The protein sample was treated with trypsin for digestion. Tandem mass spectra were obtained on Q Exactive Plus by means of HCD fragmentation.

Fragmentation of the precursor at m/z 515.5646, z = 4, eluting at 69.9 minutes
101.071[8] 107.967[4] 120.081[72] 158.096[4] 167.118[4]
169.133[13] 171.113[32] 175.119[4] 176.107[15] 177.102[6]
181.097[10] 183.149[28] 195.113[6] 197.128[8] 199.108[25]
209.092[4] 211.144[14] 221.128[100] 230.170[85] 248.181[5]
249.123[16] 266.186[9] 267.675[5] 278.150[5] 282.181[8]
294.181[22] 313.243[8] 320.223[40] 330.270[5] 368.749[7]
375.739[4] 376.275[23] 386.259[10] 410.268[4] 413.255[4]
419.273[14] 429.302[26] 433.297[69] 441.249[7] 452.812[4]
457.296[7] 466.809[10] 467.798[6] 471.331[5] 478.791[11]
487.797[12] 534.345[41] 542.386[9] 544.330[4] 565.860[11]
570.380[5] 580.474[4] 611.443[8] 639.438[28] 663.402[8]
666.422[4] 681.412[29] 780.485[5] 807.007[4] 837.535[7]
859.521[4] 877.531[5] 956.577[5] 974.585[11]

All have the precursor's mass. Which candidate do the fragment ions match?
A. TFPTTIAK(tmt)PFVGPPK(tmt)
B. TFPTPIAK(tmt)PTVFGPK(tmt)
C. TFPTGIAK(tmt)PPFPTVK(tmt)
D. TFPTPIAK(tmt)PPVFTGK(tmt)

It is D, TFPTPIAK(tmt)PPVFTGK(tmt). b and y ions matched: 4 for A, 7 for B, 3 for C and 12 for D.

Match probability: 99%
Annotation:
imm F: 120.081
internal PP-CO: 167.118
internal PV-CO: 169.133
internal PT-CO: 171.113
internal PT-H2O: 181.097
internal PI-CO: 183.149
internal PP: 195.113
internal PV: 197.128
internal PT: 199.108
internal PI: 211.144
a2: 221.128
tag ion: 230.170
b2: 249.123
y3^2: 267.675
internal PIA: 282.181
internal PPV: 294.181
y1: 376.275
internal AK(tmt): 429.302
y2: 433.297
internal PPVF: 441.249
y7-H2O^2: 478.791
y7^2: 487.797
y3: 534.345
internal IAK(tmt): 542.386
internal PIAK(tmt): 639.438
y4-H2O: 663.402
y8^2: 666.422
y4: 681.412
y5: 780.485
y11^2: 807.007
internal PTPIAK(tmt): 837.535
y6-H2O: 859.521
y6: 877.531
y7-H2O: 956.577
y7: 974.585